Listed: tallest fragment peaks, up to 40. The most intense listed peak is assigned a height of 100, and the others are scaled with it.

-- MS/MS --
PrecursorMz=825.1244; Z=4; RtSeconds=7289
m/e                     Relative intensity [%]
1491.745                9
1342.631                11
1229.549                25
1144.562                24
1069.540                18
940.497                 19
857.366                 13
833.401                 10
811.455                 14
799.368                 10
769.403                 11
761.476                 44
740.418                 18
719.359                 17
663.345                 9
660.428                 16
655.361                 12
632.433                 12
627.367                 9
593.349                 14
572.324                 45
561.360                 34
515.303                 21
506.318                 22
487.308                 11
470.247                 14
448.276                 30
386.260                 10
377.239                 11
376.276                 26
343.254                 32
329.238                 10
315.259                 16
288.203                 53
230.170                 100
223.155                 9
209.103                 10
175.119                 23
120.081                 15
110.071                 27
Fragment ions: 110.071 -> immonium H | 120.081 -> immonium F | 175.119 -> y1 | 230.170 -> intact tag | 329.238 -> b1 | 386.260 -> b2 | 470.247 -> y4 | 487.308 -> a3 | 515.303 -> b3 | 572.324 -> b4 | 655.361 -> b5-64 | 719.359 -> b5 | 769.403 -> b6-64 | 799.368 -> y7 | 833.401 -> b6 | 1229.549 -> y11 | 1342.631 -> y12
Peptide: (tmt)-VGEGM(ox)NM(ox)GSDFDVFAHITNNTAEEHTGR
How sure: good
Runners-up: none
Modified residues: a TMT 6/10/11-plex tag on the N-terminus, oxidation on M5 and oxidation on M7
Monoisotopic mass: 3296.4665 Da
Precursor error: +0.6 ppm
Explained intensity: 45%
Bond coverage: 11 of 27
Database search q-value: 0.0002
Precursor neutral mass: 3296.468 Da
Residues whose order the peaks leave open: M7-H16, T18-T21, A22-E24, H25-G27

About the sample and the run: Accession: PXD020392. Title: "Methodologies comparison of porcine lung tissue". This one is from Sus scrofa domesticus. The sample: material: lung tissue; tmt mix: control and hydrogen sulfide inhalation lung samples; fraction: fraction 4. Proteins were subjected to digestion with trypsin. Instrument used: Orbitrap Fusion Lumos. Fragmentation used: HCD.